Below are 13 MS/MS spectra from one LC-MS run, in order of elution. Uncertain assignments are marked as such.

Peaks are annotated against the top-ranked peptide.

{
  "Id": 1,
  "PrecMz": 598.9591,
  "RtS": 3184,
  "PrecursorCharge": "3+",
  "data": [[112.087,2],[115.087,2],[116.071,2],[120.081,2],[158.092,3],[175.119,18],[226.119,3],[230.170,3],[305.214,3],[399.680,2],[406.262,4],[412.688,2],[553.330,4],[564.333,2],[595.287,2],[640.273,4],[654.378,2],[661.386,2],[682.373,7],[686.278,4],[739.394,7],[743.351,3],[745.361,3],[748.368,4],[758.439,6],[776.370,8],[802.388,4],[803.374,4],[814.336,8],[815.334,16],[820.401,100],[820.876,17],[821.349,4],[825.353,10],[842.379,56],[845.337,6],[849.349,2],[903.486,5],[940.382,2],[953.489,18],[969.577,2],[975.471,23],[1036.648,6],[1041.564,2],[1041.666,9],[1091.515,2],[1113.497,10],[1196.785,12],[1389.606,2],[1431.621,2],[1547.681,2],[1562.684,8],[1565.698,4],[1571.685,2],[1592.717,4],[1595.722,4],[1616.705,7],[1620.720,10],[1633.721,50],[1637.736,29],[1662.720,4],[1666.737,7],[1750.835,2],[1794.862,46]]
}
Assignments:
  175.119 y1
  595.287 y5
  820.401 y7
  1113.497 y10
  1389.606 y12
  406.262 b1
  553.330 b2
  682.373 b3
  739.394 b4
  975.471 b6
  158.092 y1-NH3
  802.388 y7-H2O
  803.374 y7-NH3
  940.382 y8-NH3
  654.378 a3
  1794.862 precursor
  112.087 imm(R-NH3)
  120.081 imm(F)
  305.214 whole tag
Rank 1: [TMTpro]-TFEGVDPQTTSMR with a sodium ion in place of a proton (+21.982 Da) (unlocalised)
Probability correct: 90%

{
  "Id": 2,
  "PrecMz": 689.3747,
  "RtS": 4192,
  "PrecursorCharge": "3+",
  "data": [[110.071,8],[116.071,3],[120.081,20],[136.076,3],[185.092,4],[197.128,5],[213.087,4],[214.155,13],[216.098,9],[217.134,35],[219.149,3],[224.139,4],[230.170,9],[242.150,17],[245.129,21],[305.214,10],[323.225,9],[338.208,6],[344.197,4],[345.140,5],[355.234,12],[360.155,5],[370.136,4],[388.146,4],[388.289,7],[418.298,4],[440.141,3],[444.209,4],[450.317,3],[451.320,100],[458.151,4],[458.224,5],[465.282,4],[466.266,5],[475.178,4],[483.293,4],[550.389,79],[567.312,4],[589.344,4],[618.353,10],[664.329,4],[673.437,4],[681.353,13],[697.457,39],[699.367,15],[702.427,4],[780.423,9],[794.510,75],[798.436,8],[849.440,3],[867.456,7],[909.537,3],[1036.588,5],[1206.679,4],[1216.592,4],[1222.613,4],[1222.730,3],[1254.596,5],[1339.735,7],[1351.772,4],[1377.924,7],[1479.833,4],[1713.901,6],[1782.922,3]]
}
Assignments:
  451.320 y1
  550.389 y2
  697.457 y3
  794.510 y4
  909.537 y5
  242.150 b2
  355.234 b3
  483.293 b4
  699.367 b6
  798.436 b7
  224.139 b2-H2O
  338.208 b3-NH3
  465.282 b4-H2O
  466.266 b4-NH3
  567.312 b5-NH3
  681.353 b6-H2O
  780.423 b7-H2O
  867.456 b8-H2O
  1254.596 b12-H2O
  214.155 a2
  185.092 int DP-CO
  213.087 int DP
  216.098 int SQ
  217.134 int PF-CO
  245.129 int PF
  344.197 int PFV
  345.140 int QTD
  360.155 int DPF
  388.146 int QGSD
  444.209 int QTDV
  458.224 int LQTD
  120.081 imm(F)
  305.214 whole tag
Rank 1: QLLQTDVSQGSDPFVK[TMTpro]
Probability correct: 99%
Cleavages seen: 10 of 15; Residues the ladder does not order: Q1-L2, T5-D6, S8-S11

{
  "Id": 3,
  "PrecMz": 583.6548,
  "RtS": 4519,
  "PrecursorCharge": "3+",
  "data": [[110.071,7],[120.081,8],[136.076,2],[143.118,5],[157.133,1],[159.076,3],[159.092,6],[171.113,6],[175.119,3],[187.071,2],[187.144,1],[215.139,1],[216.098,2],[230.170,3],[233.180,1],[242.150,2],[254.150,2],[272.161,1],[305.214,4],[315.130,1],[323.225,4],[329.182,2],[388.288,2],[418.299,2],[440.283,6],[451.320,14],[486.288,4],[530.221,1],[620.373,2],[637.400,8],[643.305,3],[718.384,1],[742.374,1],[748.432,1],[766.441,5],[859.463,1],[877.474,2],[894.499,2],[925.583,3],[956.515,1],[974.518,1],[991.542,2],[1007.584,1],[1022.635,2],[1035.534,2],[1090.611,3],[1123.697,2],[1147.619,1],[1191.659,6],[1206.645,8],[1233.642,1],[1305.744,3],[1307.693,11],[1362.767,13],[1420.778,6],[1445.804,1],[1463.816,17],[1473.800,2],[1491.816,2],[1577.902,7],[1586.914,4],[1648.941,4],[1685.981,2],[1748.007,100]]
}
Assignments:
  451.320 y1
  637.400 y2
  766.441 y3
  894.499 y4
  1007.584 y5
  187.071 b2
  315.130 b3
  530.221 b5
  643.305 b6
  742.374 b7
  620.373 y2-NH3
  748.432 y3-H2O
  877.474 y4-NH3
  159.076 a2
  159.092 imm(W)
  305.214 whole tag
Rank 1: DAQSQLVLQEWK[TMTpro]
Probability correct: 99%
Cleavages seen: 9 of 11; Residues the ladder does not order: D1-A2, S4-Q5

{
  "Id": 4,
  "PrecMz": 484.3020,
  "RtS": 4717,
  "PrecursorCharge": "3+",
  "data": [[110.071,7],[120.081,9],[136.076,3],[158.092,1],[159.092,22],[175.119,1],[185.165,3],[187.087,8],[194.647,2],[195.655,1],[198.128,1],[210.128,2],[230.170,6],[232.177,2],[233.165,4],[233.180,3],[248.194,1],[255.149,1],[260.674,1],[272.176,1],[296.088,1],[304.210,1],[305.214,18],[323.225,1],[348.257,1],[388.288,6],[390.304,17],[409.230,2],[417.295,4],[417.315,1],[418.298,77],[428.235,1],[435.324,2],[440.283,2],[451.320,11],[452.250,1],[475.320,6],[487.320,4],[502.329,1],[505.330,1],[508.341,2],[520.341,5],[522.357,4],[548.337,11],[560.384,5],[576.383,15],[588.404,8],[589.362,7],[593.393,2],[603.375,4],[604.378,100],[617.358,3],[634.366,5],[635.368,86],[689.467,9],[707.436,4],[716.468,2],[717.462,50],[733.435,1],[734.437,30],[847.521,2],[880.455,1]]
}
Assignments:
  451.320 y1
  520.341 y2
  260.674 y2^2+
  635.368 y3
  734.437 y4
  847.521 y5
  418.298 b1
  604.378 b2
  717.462 b3
  502.329 y2-H2O
  617.358 y3-H2O
  390.304 a1
  576.383 a2
  689.467 a3
  159.092 imm(W)
  305.214 whole tag
Rank 1: [TMTpro]-IWLVDS[Dehydrated]K[TMTpro]
Probability correct: 90%
Cleavages seen: 6 of 6; Residues the ladder does not order: none

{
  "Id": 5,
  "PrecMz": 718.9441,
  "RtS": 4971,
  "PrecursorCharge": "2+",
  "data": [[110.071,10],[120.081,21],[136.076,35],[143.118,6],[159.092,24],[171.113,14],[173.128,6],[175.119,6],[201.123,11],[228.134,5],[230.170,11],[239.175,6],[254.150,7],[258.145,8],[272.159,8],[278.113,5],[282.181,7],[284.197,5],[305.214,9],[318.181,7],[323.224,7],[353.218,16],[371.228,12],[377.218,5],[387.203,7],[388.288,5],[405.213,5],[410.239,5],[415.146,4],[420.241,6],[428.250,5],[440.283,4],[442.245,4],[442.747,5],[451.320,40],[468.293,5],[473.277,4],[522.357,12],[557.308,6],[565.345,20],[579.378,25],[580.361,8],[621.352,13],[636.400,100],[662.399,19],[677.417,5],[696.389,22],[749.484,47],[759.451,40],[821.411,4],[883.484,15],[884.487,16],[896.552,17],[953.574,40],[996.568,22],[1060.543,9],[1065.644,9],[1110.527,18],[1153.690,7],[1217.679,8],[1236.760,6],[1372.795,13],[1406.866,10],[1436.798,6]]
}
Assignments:
  451.320 y1
  522.357 y2
  579.378 y3
  636.400 y4
  749.484 y5
  896.552 y6
  953.574 y7
  1153.690 y9
  171.113 b2
  284.197 b3
  371.228 b4
  353.218 b4-H2O
  143.118 a2
  173.128 int IS-CO
  201.123 int IS
  228.134 int LGG
  254.150 int AIS-H2O
  258.145 int SLG
  272.159 int AIS
  318.181 int LGF
  405.213 int SLGF
  120.081 imm(F)
  305.214 whole tag
Rank 1: VAISLGFLGGAK[TMTpro]
Probability correct: 99%
Cleavages seen: 10 of 11; Residues the ladder does not order: V1-A2

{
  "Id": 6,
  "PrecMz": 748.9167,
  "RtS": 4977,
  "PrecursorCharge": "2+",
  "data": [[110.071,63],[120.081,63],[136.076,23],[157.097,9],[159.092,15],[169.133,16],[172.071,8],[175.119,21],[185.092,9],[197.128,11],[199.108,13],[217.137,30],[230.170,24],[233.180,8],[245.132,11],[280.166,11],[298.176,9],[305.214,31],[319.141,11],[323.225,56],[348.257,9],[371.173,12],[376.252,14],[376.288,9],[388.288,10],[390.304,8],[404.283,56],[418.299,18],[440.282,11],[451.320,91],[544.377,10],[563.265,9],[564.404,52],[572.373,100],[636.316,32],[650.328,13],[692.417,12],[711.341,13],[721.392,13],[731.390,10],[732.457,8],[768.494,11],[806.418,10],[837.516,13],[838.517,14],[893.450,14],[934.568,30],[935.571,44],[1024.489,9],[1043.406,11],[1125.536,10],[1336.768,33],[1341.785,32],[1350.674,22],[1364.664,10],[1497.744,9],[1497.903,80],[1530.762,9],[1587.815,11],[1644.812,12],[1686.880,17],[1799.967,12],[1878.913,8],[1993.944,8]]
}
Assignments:
  451.320 y1
  564.404 y2
  837.516 y4
  934.568 y5
  245.132 b2
  563.265 b5
  217.137 a2
  319.141 int GNF
  371.173 int PSW
  120.081 imm(F)
  159.092 imm(W)
  305.214 whole tag
  838.517 y4 isotope
Rank 1: MIGNFPSWLK[TMTpro]
Probability correct: 99%
Cleavages seen: 5 of 9; Residues the ladder does not order: M1-I2, G3-F5, S7-W8

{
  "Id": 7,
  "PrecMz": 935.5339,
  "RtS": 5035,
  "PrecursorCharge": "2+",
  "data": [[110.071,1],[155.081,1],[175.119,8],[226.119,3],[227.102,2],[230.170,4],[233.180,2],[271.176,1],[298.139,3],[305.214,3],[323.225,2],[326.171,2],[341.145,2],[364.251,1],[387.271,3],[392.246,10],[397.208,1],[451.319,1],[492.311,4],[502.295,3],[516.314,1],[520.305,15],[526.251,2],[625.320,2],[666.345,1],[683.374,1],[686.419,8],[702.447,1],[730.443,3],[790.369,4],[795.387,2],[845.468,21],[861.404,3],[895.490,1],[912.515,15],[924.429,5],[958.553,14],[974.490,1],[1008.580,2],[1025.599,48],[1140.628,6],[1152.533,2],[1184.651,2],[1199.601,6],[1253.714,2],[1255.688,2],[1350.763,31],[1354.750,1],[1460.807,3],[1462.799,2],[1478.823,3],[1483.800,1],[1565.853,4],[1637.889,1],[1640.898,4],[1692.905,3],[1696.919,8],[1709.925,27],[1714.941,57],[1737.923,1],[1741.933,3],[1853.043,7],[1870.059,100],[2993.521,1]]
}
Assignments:
  175.119 y1
  387.271 y3
  516.314 y4
  686.419 y6
  912.515 y8
  1025.599 y9
  1140.628 y10
  1253.714 y11
  1350.763 y12
  1478.823 y13
  392.246 b1
  520.305 b2
  730.443 b4
  845.468 b5
  958.553 b6
  1184.651 b8
  1255.688 b9
  1354.750 b10
  1483.800 b11
  271.176 y2-NH3
  895.490 y8-NH3
  1008.580 y9-NH3
  1460.807 y13-H2O
  502.295 b2-H2O
  364.251 a1
  492.311 a2
  702.447 a4
  1870.059 precursor
  226.119 int QP
  227.102 int PE
  298.139 int PEA
  326.171 int PLD
  397.208 int PEAV
  526.251 int PEAVE
  625.320 int PEAVEV
  305.214 whole tag
Rank 1: [TMTpro]-SQPLDLPEAVEVIR
Probability correct: 99%
Cleavages seen: 11 of 13; Specificity: one end was not made by the enzyme; Residues the ladder does not order: P7-E8, V12-I13

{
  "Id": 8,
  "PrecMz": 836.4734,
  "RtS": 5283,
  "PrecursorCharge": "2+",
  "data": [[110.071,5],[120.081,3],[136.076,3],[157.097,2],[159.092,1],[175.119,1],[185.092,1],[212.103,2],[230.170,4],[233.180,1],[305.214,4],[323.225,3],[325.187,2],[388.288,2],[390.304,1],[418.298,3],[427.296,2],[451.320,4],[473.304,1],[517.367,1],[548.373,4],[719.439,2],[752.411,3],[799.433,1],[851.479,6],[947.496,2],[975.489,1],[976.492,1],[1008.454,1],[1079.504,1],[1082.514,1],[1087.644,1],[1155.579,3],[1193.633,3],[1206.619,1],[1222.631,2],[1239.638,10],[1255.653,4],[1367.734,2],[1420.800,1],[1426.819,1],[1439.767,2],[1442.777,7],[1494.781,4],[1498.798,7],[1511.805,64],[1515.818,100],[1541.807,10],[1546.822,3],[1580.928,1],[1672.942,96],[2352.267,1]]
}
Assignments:
  451.320 y1
  1155.579 y6
  418.298 b1
  517.367 b2
  975.489 b5
  390.304 a1
  947.496 a5
  120.081 imm(F)
  305.214 whole tag
  976.492 b5 isotope
Rank 1: [TMTpro]-LVFC[Carbamidomethyl]EVFK[TMTpro], carrying a sodium ion in place of a proton (+21.982 Da) at an undetermined site
Probability correct: 40%

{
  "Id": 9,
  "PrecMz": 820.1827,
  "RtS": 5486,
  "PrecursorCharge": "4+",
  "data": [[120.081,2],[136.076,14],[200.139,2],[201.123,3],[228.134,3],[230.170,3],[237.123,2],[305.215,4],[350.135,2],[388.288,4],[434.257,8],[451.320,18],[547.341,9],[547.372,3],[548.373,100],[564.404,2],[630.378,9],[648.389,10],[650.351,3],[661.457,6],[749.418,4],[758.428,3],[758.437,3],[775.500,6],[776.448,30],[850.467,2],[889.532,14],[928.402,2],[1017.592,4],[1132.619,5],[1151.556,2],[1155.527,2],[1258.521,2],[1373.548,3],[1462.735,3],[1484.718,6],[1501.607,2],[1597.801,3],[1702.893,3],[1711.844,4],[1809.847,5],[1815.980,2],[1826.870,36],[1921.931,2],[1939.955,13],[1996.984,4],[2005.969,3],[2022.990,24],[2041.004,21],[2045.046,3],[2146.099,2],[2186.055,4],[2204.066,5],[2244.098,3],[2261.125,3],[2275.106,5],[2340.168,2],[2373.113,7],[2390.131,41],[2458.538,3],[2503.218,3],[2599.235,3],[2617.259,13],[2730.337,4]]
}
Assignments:
  451.320 y1
  548.373 y2
  661.457 y3
  775.500 y4
  1702.893 y12
  1815.980 y13
  2045.046 y15
  2146.099 y16
  2261.125 y17
  434.257 b1
  547.341 b2
  648.389 b3
  776.448 b4
  889.532 b5
  1017.592 b6
  1132.619 b7
  1462.735 b10
  1826.870 b13
  1939.955 b14
  2041.004 b15
  2204.066 b16
  2275.106 b17
  2390.131 b18
  2503.218 b19
  2617.259 b20
  2730.337 b21
  2244.098 y17-NH3
  630.378 b3-H2O
  758.437 b4-H2O
  1809.847 b13-NH3
  1921.931 b14-H2O
  2022.990 b15-H2O
  2186.055 b16-H2O
  2373.113 b18-NH3
  2599.235 b20-H2O
  200.139 int IN-CO
  228.134 int IN
  350.135 int YAD
  136.076 imm(Y)
  305.215 whole tag
Rank 1: [TMTpro]-EITQIQDTNDINDITYADLNLPK[TMTpro], carrying a sodium ion in place of a proton (+21.982 Da) at an undetermined site
Probability correct: 90%

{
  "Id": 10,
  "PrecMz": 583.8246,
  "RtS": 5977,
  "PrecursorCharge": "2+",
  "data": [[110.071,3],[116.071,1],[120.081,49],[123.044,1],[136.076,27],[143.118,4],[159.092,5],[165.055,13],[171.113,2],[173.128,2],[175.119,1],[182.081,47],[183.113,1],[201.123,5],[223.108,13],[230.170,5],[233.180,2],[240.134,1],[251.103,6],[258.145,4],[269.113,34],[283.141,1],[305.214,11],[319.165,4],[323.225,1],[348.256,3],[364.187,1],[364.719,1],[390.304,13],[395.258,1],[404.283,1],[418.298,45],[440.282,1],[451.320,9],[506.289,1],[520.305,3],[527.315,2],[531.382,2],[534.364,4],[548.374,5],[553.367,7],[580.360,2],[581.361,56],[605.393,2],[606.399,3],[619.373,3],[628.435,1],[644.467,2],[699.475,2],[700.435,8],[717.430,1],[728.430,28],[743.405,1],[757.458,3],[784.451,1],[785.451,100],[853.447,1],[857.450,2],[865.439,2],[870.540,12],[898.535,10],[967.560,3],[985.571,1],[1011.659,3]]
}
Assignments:
  182.081 y1
  269.113 y2
  418.298 b1
  581.361 b2
  728.430 b3
  785.451 b4
  898.535 b5
  985.571 b6
  251.103 y2-H2O
  364.187 y3-H2O
  967.560 b6-H2O
  390.304 a1
  553.367 a2
  700.435 a3
  757.458 a4
  870.540 a5
  143.118 int GL-CO
  171.113 int GL
  173.128 int LS-CO
  183.113 int LS-H2O
  201.123 int LS
  240.134 int GLS-H2O
  258.145 int GLS
  120.081 imm(F)
  136.076 imm(Y)
  305.214 whole tag
Rank 1: [TMTpro]-LYFGLSY
Probability correct: 99%
Cleavages seen: 6 of 6; Specificity: one end was not made by the enzyme; Residues the ladder does not order: none

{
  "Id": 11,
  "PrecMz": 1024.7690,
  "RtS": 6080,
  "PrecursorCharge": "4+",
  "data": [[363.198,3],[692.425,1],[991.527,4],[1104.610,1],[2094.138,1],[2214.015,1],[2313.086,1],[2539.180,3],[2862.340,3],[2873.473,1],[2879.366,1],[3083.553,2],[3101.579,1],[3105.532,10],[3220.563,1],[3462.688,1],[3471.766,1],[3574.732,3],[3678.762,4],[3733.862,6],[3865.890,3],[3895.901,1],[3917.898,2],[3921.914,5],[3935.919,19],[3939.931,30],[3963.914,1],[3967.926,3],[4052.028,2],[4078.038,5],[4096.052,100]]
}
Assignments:
  363.198 y3
  2214.015 y19
  2313.086 y20
  2539.180 y22
  2879.366 y25
  3105.532 y27
  3220.563 y28
  3462.688 y30
  3678.762 y32
  991.527 b6
  1104.610 b7
  2094.138 b16
  2873.473 b23
  3101.579 b25
  3471.766 b28
  3733.862 b30
  3921.914 b32
  2862.340 y25-NH3
  3574.732 y31-NH3
  3083.553 b25-H2O
  4096.052 precursor
Rank 1: [TMTpro]-LSELEDLLPSRPEVPNVIGETEEVELQEFDSTR + a sodium ion in place of a proton (+21.982 Da) (site open)
Probability correct: 40%

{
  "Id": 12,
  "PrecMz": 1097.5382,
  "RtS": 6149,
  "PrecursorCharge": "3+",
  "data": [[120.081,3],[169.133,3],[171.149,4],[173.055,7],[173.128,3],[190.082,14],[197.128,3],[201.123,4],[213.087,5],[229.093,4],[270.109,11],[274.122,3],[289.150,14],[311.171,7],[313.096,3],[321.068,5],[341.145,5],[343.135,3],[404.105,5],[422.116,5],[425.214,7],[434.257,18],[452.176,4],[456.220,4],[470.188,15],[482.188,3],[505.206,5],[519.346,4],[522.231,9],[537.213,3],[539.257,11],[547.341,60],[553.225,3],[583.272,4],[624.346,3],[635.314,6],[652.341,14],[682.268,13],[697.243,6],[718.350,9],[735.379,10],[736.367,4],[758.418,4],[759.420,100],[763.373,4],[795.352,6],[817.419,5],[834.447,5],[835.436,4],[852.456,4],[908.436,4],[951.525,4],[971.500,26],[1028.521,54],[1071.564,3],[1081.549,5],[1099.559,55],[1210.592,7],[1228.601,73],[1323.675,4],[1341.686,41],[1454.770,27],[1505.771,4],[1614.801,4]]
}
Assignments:
  190.082 y2
  289.150 y3
  434.257 b1
  547.341 b2
  759.420 b4
  971.500 b6
  1028.521 b7
  1099.559 b8
  1228.601 b9
  1341.686 b10
  1454.770 b11
  1614.801 b12
  173.055 y2-NH3
  1081.549 b8-H2O
  1210.592 b9-H2O
  1323.675 b10-H2O
  519.346 a2
  1071.564 a8
  169.133 int PV-CO
  173.128 int TV-CO
  197.128 int PV
  201.123 int TV
  213.087 int PD
  229.093 int NN
  270.109 int PDG
  274.122 int LC[Carbamidomethyl]
  311.171 int PVN
  321.068 int C[Carbamidomethyl]C[Carbamidomethyl]
  341.145 int PDGA
  343.135 int NNN
  404.105 int C[Carbamidomethyl]C[Carbamidomethyl]T-H2O
  422.116 int C[Carbamidomethyl]C[Carbamidomethyl]T
  425.214 int PVNN
  456.220 int NNNL
  470.188 int PDGAE
  482.188 int PDPDG
  537.213 int C[Carbamidomethyl]TFQ
  539.257 int PVNNN
  553.225 int PDPDGA
  583.272 int PDGAEL
  652.341 int PVNNNL
  120.081 imm(F)
Rank 1: [TMTpro]-EIPDPDGAELLC[Carbamidomethyl]C[Carbamidomethyl]TFQPVNNNLTVVGN
Probability correct: 90%
Cleavages seen: 12 of 26; Specificity: one end was not made by the enzyme; Residues the ladder does not order: P3-D4, P5-D6, C13-V24, G26-N27

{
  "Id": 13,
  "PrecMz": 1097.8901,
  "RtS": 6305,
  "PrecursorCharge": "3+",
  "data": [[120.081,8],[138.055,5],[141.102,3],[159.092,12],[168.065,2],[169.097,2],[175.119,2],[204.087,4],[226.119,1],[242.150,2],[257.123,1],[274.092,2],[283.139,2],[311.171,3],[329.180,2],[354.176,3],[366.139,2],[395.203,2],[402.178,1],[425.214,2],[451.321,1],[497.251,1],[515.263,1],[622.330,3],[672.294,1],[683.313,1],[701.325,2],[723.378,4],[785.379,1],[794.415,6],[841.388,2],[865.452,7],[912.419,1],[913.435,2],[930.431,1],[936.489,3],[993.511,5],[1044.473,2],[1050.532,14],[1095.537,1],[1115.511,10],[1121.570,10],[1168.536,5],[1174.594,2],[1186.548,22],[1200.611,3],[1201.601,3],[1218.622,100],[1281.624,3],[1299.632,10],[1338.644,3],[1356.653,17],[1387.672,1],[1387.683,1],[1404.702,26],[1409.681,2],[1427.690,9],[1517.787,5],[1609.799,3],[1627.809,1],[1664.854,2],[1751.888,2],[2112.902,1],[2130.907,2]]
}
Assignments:
  175.119 y1
  395.203 y3
  622.330 y6
  723.378 y7
  794.415 y8
  865.452 y9
  936.489 y10
  993.511 y11
  1050.532 y12
  1121.570 y13
  1218.622 y14
  1404.702 y15
  1517.787 y16
  1664.854 y17
  1751.888 y18
  515.263 b5
  701.325 b7
  930.431 b10
  1044.473 b12
  1115.511 b13
  1186.548 b14
  1299.632 b15
  1356.653 b16
  1427.690 b17
  1627.809 b19
  1200.611 y14-H2O
  1201.601 y14-NH3
  1387.672 y15-NH3
  683.313 b7-H2O
  841.388 b9-H2O
  912.419 b10-H2O
  1168.536 b14-H2O
  1281.624 b15-H2O
  1338.644 b16-H2O
  1409.681 b17-H2O
  1609.799 b19-H2O
  141.102 int PA-CO
  169.097 int PA
  226.119 int PAG
  242.150 int ALG
  257.123 int AGGA
  283.139 int PAGG
  329.180 int GALS
  354.176 int PAGGA
  402.178 int GSWA
  425.214 int PAGGAA
  120.081 imm(F)
  159.092 imm(W)
Rank 1: LGSWAGEGTAGGAALGALSFLWPAGGAAATGGLGYR
Probability correct: 95%
Cleavages seen: 24 of 35; Residues the ladder does not order: L1-A5, G6-E7, G8-A10, G31-L33, G34-Y35

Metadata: This one is from Rattus norvegicus. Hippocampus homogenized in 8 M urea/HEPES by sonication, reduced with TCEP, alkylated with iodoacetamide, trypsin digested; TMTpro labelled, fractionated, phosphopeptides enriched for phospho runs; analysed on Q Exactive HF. Sample conditions: material: hippocampus; time: young adult (8 weeks old at start); tmt mix: ethanol gavage and water gavage rats; fraction: 18. Peptides were generated by digestion with trypsin. Spectrometer: Q Exactive HF.